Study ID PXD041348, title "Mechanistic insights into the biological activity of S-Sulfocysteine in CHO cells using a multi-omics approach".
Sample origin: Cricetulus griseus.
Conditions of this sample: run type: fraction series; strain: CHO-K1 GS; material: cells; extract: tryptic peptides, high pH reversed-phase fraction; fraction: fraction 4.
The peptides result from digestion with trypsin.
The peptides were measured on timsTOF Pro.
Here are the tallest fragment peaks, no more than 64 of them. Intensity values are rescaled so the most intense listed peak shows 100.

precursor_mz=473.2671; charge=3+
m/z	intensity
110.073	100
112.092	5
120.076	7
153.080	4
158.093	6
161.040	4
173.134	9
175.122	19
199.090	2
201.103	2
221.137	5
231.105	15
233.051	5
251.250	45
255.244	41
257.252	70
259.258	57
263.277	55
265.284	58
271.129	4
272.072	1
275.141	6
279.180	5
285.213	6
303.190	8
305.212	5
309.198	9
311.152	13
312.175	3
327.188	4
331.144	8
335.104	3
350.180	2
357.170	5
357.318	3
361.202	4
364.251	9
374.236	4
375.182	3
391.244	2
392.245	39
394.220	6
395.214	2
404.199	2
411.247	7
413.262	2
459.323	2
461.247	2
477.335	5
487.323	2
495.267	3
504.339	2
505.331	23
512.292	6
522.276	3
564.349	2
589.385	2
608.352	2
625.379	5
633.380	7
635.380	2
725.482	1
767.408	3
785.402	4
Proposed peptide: [TMTpro]-SIQC[Carbamidomethyl]LTVHR (99%)
Elemental formula: C54[13C]7H105N17[15N]2O17S
Intensity explained: 34%
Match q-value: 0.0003
Neutral mass: 1416.779 Da
Peak identities:
mz,ion
110.073,immonium H
158.093,y1-NH3
175.122,y1
305.212,tag ion
312.175,y2
364.251,a1
392.245,b1
394.220,y3-NH3
411.247,y3
477.335,a2
487.323,b2-H2O
495.267,y4-NH3
505.331,b2
512.292,y4
608.352,y5-NH3
625.379,y5
633.380,b3
767.408,y6-H2O
785.402,y6